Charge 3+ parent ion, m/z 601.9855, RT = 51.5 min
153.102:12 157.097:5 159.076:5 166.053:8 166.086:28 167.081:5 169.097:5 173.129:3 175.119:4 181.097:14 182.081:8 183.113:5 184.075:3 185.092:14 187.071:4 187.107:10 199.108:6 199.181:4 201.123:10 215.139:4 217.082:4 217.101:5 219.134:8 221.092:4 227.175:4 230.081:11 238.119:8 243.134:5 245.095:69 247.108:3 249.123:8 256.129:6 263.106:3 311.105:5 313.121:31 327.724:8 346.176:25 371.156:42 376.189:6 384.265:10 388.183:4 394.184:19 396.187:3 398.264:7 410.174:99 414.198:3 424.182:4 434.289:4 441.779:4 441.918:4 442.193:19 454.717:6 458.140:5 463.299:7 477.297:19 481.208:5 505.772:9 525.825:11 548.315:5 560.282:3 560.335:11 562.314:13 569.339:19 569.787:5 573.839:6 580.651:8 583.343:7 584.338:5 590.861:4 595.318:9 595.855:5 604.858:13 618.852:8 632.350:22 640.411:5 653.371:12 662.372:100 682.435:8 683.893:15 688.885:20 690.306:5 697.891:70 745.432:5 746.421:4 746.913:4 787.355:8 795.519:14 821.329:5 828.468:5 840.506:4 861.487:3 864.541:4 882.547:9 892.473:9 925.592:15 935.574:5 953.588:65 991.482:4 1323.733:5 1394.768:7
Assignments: y1 +F = 166.086, y2 +M(ox) = 313.121, y3 +P = 410.174, y4 +A = 481.208, b7 = 682.435, b8 +I = 795.519, b8++ = 398.264, b9 +S = 882.547, b9++ = 441.779, b10 +A = 953.588, b10++ = 477.297, b11++ +P = 525.825, b12++ +S = 569.339, b13++ +A = 604.858, b14 +D = 1323.733, b14++ = 662.372, b15 +A = 1394.768, b15++ = 697.891, b16++ +P = 746.421, y2-CH4SO = 249.123, y3-CH4SO = 346.176, y7-CH4SO = 690.306, b9-H2O = 864.541, b10-H2O = 935.574, b12-H2O++ = 560.335, b13-H2O++ = 595.855, b14-H2O++ = 653.371, b15-H2O++ = 688.885, a10 = 925.592, prec-CH4SO+++ = 580.651, internal PS-CO = 157.097, internal SA = 159.076, internal PS-H2O = 167.081, internal AP = 169.097, internal IS-CO = 173.129, internal IS-H2O = 183.113, internal PS = 185.092, internal AD = 187.071, internal II-CO = 199.181, internal IS = 201.123, internal PM(ox)-CO = 217.101, internal II = 227.175, internal SAP-H2O = 238.119, internal PM(ox) = 245.095, internal SAP = 256.129, internal PSAD = 371.156, internal PSADA = 442.193
Match: GGAKRVIISAPSADAPM(ox)F, 0.99
Mods: oxidation on M17
Formula: C79H130N22O24S
Theoretical neutral mass: 1802.9349 Da
Mass error: -0.1 ppm
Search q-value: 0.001
Precursor neutral mass: 1802.935 Da
Stretches of unproven order: G1-I7

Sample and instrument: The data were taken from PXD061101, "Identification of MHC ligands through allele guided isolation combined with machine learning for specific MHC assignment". The sample originates from Homo sapiens. Protease: none. The instrument in this experiment was Q Exactive; ions were fragmented by HCD.